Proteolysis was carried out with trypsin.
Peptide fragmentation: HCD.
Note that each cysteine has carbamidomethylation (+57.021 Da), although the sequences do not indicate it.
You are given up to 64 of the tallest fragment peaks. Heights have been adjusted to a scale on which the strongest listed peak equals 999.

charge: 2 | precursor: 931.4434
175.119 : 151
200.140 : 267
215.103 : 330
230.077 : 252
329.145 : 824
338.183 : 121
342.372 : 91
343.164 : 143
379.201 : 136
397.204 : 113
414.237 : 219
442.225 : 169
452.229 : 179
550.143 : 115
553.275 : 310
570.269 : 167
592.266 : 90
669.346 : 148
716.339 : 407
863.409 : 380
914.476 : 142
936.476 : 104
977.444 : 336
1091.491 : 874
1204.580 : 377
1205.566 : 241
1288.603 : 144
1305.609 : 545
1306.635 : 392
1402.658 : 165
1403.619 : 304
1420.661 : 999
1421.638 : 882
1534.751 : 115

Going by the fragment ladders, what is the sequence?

The 2+ precursor ion, m/z 931.4434, has neutral mass 1860.872 Da.

y ions: C-terminus first, starting mass water plus a proton (19.018):
y1 175.119: +156.101 = R
y2 338.183: +163.064 = Y
y3 452.229: +114.046 = N
y4 553.275: +101.046 = T
y5 716.339: +163.064 = Y
y6 863.409: +147.070 = F
y7 977.444: +114.035 = N
y8 1091.491: +114.047 = N
y9 1204.580: +113.089 = L/I
y10 1305.609: +101.029 = T
From the last y ion to the intact peptide (MH+): 556.27 = a stretch of undetermined residues

b ions in order from the N-terminus, measured from a proton (1.007):
b2 215.103: +214.096 = a mass that would fit D + V
b3 329.145: +114.042 = N
b4 442.225: +113.080 = L/I

Given the precursor mass, the b ion at 442.225 and the y ion at 1305.609 break bonds that are 115.05 apart: D

These singly charged ions give only part of the sequence: [214.096]NLDTLNNFYTNYR. Leu and Ile weigh the same, so both are written L.

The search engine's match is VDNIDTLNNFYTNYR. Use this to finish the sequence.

VD accounts for the 214.096 gap (calc. 214.095).
Its calculated mass is 1860.864 Da, and the precursor gives 1860.872.

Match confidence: 0.99
Annotation:
y1 175.119
b2 215.103
int DN 230.077
b3 329.145
y2 338.183
int DNI 343.164
a4 414.237
b4 442.225
y3 452.229
y4 553.275
y5 716.339
y6 863.409
y7 977.444
y8 1091.491
y9 1204.580
y10-17 1288.603
y10 1305.609
y11-18 1402.658
y11-17 1403.619
y11 1420.661